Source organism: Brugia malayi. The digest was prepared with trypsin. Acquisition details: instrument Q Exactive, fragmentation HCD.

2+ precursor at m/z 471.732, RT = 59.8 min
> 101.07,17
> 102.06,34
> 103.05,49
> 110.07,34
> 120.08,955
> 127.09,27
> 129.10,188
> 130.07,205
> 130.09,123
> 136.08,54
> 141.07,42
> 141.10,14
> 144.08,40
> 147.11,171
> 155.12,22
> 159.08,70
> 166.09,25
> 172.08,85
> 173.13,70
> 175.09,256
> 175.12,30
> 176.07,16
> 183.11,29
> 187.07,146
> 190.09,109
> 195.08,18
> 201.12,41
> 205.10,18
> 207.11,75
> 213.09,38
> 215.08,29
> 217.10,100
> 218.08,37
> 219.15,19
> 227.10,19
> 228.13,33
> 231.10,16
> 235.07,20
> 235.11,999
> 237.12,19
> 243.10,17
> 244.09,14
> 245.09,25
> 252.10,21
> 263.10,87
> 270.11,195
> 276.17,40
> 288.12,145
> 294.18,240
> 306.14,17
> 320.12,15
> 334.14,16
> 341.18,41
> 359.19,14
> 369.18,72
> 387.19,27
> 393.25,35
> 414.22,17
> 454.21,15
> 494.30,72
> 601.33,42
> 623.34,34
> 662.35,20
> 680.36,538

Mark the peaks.
235.11 a2 | 120.08 Imm-F | 680.36 y6 | 294.18 y2 | 270.11 internal GET-H2O | 129.10 y1-H2O | 147.11 y1 | 187.07 internal GE | 288.12 internal GET | 130.09 y1-NH3 | 263.10 b2 | 494.30 y4 | 159.08 internal GE-CO | 173.13 internal TV-CO | 201.12 internal TV | 276.17 y2-H2O | 213.09 internal ET-H2O | 393.25 y3 | 102.06 Imm-E | 623.34 y5 | 183.11 internal TV-H2O | 387.19 internal GETV | 245.09 b2-H2O | 662.35 y6-H2O | 205.10 internal FG | 414.22 y7(2+) | 231.10 internal ET | 334.14 internal FGE | 320.12 b3

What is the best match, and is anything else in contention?
DFGETVFK
Conf.: 0.99